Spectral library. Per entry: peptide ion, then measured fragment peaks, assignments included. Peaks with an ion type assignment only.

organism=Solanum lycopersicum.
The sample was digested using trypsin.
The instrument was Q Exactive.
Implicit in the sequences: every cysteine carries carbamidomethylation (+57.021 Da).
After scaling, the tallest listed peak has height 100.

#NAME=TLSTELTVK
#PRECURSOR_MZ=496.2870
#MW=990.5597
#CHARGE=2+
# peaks
129.103; 12 y1-H2O
130.086; 5 y1-NH3
147.113; 9 y1
173.128; 3 internal LS-CO
187.144; 100 a2
197.128; 2 b2-H2O
201.123; 3 internal LS
215.139; 14 b2
231.098; 3 internal TE
246.182; 6 y2
300.118; 5 internal STE-H2O
318.131; 6 internal STE
326.169; 5 internal TEL-H2O
344.181; 3 internal TEL
347.228; 9 y3
431.214; 3 internal LSTE
460.313; 4 y4
514.248; 5 b5-H2O
532.262; 2 b5
589.355; 4 y5
690.403; 5 y6
777.435; 38 y7
890.521; 1 y8
Certainty: 99%

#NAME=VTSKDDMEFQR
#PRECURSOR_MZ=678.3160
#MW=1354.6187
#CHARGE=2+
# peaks
175.119; 39 y1
183.113; 9 b2-H2O
216.135; 30 internal SK
450.250; 11 y3
534.743; 10 y8^2
578.263; 18 y9^2
579.293; 9 y4
628.786; 16 y10^2
669.309; 10 precursor-H2O^2
710.332; 31 y5
825.352; 35 y6
940.386; 100 y7
1155.510; 49 y9
Certainty: 99%

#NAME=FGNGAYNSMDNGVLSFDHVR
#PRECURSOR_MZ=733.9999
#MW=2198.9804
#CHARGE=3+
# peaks
110.071; 6 Imm-H
120.081; 78 Imm-F
136.076; 31 Imm-Y
172.072; 11 internal GN
175.119; 18 y1
177.102; 5 a2
205.097; 12 b2
243.108; 5 internal NGA
274.188; 5 y2
278.115; 5 internal YN
319.141; 4 b3
380.691; 6 y6^2
411.246; 44 y3
437.237; 4 y7^2
526.273; 18 y4
673.338; 20 y5
760.375; 64 y6
873.457; 100 y7
972.524; 10 y8
1011.542; 4 y9-H2O
1029.553; 19 y9
1143.595; 13 y10
1211.441; 9 b12-NH3
1258.617; 16 y11
1389.667; 4 y12
Certainty: 99%

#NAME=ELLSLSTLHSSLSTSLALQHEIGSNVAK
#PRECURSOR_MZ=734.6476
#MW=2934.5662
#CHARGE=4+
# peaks
110.071; 23 Imm-H
129.102; 16 y1-H2O
130.086; 6 y1-NH3
147.113; 22 y1
201.124; 20 y2-NH3
215.139; 100 a2
218.150; 16 y2
225.124; 6 b2-H2O
243.134; 46 b2
317.220; 6 y3
338.209; 15 b3-H2O
425.237; 18 b4-H2O
439.230; 4 internal STLH
477.755; 14 y9^2
532.776; 5 y10-H2O^2
575.316; 14 y6
598.327; 5 y11^2
688.401; 15 y7
693.703; 6 y20^3
726.386; 5 b14-H2O^2
794.089; 16 y23^3
817.446; 17 y8
831.786; 8 y24^3
860.793; 18 y25^3
861.132; 34 y25^3 M+1
928.001; 6 y18^2
928.499; 9 y18^2 M+1
954.502; 31 y9
1082.555; 13 y10
1150.602; 6 b11-H2O
1195.644; 6 y11
1266.681; 7 y12
Certainty: 99%

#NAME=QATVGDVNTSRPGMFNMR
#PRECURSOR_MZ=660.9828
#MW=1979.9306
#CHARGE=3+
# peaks
120.081; 3 Imm-F
129.102; 15 internal VG-CO
155.082; 20 internal PG
157.097; 2 internal VG
172.108; 14 a2
173.092; 3 internal AT
173.129; 18 internal TV-CO
175.119; 16 y1
182.092; 21 b2-H2O
183.076; 7 b2-NH3
200.103; 14 b2
201.124; 8 internal TV
216.098; 5 internal NT
272.123; 5 internal VGD
283.141; 15 b3-H2O
284.122; 9 b3-NH3
301.151; 5 b3
382.210; 2 b4-H2O
598.790; 5 y10^2
654.982; 22 precursor-H2O^3
655.314; 29 precursor-NH3^3
655.808; 14 y11^2
705.343; 50 y12^2
762.855; 17 y13^2
782.363; 6 y14-H2O^2
782.860; 7 y14-NH3^2
791.367; 100 y14^2
829.394; 2 b16-H2O^2
840.901; 26 y15^2
852.387; 26 y7
882.416; 3 y16-H2O^2
891.426; 47 y16^2
891.925; 59 y16^2 M+1
926.945; 10 y17^2
927.443; 15 y17^2 M+1
1078.501; 5 y9-NH3
Certainty: 99%